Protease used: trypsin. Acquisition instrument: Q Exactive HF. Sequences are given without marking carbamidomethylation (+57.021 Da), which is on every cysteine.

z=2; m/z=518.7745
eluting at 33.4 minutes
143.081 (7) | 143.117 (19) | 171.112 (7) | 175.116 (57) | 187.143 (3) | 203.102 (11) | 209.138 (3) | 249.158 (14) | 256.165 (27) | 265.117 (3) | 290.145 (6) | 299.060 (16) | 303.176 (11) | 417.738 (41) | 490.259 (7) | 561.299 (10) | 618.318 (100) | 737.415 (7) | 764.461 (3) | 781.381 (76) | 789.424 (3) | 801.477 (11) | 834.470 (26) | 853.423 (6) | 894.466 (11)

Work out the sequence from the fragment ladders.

Since the precursor at m/z 518.7745 has charge 2+, its neutral mass is 1035.534 Da.

y ions in order from the C-terminus, measured from water plus a proton (19.018):
y1 175.116: +156.098 = R
y2 290.145: +115.029 = D
y4 490.259: +200.114 = a gap (could be L/I + S, or T + V, in either order)
y5 561.299: +71.040 = A
y6 618.318: +57.019 = G
y7 781.381: +163.063 = Y
y8 894.466: +113.085 = L/I
Subtracting the last y ion from MH+: 142.08 = possibly A + A

Take a proton (1.007) as the start and read the b series from the N-terminus:
b2 143.081: +142.074 = possibly A + A
b3 256.165: +113.084 = L/I

Reading, N- to C-terminus: [gap 142.074]LYGA[gap 200.114]DR (unresolved stretches are given as masses). L is written for L/I.

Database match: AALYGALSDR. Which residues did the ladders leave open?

142.074 Da is AA, whose residues add up to 142.074.
200.114 Da is LS, whose residues add up to 200.116.
Peptide mass: 1035.535 Da (calculated).

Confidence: 99%
Fragment matches: {"b2": 143.081, "y1": 175.116, "b3": 256.165, "y2": 290.145, "y4": 490.259, "y5": 561.299, "y6": 618.318, "y7": 781.381, "y8": 894.466}